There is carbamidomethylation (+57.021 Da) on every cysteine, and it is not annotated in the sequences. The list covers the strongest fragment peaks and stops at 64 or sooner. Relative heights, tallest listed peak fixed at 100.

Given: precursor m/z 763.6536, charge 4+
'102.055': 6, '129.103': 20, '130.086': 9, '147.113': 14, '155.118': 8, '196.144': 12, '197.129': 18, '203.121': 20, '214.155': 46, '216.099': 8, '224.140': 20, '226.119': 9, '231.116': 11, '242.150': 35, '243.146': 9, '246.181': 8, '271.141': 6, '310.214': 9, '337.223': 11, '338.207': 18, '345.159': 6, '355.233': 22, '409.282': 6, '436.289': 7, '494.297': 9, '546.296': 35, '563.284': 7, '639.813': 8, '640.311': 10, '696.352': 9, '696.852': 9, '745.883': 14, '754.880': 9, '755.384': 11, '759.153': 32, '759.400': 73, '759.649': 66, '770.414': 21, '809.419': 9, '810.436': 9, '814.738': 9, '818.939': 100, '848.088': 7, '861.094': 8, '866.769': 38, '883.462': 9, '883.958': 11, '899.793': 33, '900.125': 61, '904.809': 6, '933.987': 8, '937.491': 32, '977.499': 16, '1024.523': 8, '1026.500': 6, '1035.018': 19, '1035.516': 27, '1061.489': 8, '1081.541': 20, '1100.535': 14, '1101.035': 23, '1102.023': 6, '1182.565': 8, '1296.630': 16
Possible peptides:
1. QLIVGVNKMDSTEPPYSQKRYEEIVK [secure]
Chemical formula: C135H219N35O43S
Error: +3.5 ppm
Backbone bonds with an ion: 13 of 25
Observed mass: 3050.585 Da
Stretches of unproven order: Q1-L2, G5-V6, N7-K8, P15-I24
Marked peaks: 147.113: y1, 246.181: y2, 770.414: y12(2+), 818.939: y13(2+), 546.296: y13(3+), 883.462: y14(2+), 933.987: y15(2+), 977.499: y16(2+), 1035.018: y17(2+), 1100.535: y18(2+), 814.738: y20(3+), 866.769: y22(3+), 899.793: y23(3+), 937.491: y24(3+), 242.150: b2, 355.233: b3, 129.103: y1-H2O, 130.086: y1-NH3, 1026.500: y17-NH3(2+), 224.140: b2-H2O, 337.223: b3-H2O, 338.207: b3-NH3, 436.289: b4-H2O, 494.297: b5-NH3, 214.155: a2, 759.153: prec-H2O(4+), 759.400: prec-NH3(4+), 216.099: internal-SQ, 243.146: internal-NK, 271.141: internal-GVN, 102.055: E immonium, 759.649: prec-NH3(4+) isotope, 883.958: y14(2+) isotope, 900.125: y23(3+) isotope, 1035.516: y17(2+) isotope, 1101.035: y18(2+) isotope

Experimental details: Sample species: Homo sapiens. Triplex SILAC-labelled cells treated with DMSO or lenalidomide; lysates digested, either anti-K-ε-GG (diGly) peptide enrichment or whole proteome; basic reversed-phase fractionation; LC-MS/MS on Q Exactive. Sample conditions: extract: whole proteome; method: triplex SILAC (light/medium/heavy), basic reversed-phase fractionation, Q Exactive; silac mix: light DMSO, medium lenalidomide 1 uM, heavy lenalidomide 10 uM; fraction: 09. Proteolysis: trypsin. MS2 fragmentation method: HCD.